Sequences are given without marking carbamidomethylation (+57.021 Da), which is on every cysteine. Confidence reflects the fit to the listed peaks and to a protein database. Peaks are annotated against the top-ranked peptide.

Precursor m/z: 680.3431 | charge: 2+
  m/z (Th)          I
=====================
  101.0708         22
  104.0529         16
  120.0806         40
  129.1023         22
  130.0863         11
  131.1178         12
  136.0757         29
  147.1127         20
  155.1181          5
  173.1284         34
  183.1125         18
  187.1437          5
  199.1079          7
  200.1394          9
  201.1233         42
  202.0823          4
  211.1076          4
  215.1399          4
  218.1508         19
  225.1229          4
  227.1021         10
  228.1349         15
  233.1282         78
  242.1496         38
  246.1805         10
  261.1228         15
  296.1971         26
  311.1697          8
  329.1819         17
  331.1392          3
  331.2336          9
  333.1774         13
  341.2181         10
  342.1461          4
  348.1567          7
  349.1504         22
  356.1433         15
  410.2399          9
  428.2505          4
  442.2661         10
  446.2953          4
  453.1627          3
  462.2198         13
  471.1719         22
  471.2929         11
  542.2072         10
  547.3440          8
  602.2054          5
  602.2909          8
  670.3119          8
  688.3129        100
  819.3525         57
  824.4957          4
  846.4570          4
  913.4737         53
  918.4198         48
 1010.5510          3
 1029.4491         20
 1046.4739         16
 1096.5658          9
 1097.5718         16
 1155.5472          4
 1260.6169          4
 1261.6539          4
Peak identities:
147.11	y1 +K
218.15	y2 +A
333.18	y3 +D
462.22	y4 +E
688.31	y6 +PE
819.35	y7 +M
918.42	y8 +V
1046.47	y9 +Q
201.12	b2 +LS
442.27	b4 +IQ
129.10	y1-H2O
130.09	y1-NH3
200.14	y2-H2O
670.31	y6-H2O
1029.45	y9-NH3
183.11	b2-H2O
296.20	b3-H2O
173.13	a2
199.11	PE-CO internal
227.10	PE internal
228.13	QV internal
242.15	IQ internal
311.17	SIQ-H2O internal
329.18	SIQ internal
341.22	IQV internal
356.14	PEE internal
428.25	SIQV internal
471.17	PEED internal
542.21	PEEDA internal
101.07	imm. Q
104.05	imm. M
Best hit: LSIQVMPEEDAK, 99%
PTMs: none | Chemical formula: C58H98N14O21S | Share of listed intensity explained: 63% | Measured neutral mass: 1358.672 Da | Order not fixed by the main ion series: L1-S2, P7-E8

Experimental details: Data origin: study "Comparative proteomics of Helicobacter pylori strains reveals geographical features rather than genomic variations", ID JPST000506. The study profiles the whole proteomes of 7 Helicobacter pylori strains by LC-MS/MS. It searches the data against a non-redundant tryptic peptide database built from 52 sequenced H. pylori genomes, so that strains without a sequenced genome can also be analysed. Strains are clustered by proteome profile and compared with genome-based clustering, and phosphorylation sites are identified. Sample conditions: organism: Helicobacter pylori. Protease used: trypsin.